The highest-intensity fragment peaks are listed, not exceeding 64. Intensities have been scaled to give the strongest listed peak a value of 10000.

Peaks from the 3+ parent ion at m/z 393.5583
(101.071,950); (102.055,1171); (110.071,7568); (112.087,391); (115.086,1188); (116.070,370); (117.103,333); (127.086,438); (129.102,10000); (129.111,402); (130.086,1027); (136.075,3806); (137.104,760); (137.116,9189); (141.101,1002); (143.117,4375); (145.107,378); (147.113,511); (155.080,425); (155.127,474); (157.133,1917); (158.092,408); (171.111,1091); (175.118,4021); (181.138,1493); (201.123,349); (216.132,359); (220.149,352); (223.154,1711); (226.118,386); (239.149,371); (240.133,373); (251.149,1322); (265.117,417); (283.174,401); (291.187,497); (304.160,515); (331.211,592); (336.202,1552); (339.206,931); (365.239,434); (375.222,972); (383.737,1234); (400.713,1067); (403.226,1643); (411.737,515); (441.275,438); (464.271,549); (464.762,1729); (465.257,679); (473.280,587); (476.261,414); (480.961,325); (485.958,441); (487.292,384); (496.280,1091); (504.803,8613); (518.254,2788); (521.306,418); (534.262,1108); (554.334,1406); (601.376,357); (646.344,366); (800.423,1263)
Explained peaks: [(102.055, "imm(E)"), (110.071, "imm(H)"), (112.087, "imm(R-NH3)"), (129.111, "imm(R)"), (158.092, "y1-NH3"), (175.118, "y1"), (223.154, "a2"), (251.149, "b2"), (283.174, "KGP internal"), (304.160, "y2"), (331.211, "b6^2+"), (400.713, "y7^2+"), (403.226, "y3"), (464.762, "y8^2+"), (518.254, "y4"), (521.306, "y9^2+"), (646.344, "y5"), (800.423, "y7")]
Rank 1: HIKGPKDVER
P(correct): 99%
Matched intensity: 30%; Source protein: Translational activator of cytochrome c oxidase 1 (TACO1, Q9BSH4); Location: 68-77; Organism: Homo sapiens

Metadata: The sample under study is from Homo sapiens. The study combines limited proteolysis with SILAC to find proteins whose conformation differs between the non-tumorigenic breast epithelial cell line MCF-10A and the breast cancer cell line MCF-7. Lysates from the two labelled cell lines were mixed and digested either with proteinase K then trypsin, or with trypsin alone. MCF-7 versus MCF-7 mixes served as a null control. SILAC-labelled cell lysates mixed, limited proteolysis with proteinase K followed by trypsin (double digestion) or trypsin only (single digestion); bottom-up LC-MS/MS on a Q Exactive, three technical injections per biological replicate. Sample conditions: material: cell lysate; method: SILAC, Q Exactive; silac pair: MCF-10A vs MCF-7. Protein digestion was performed with trypsin. Peptides were fragmented with HCD.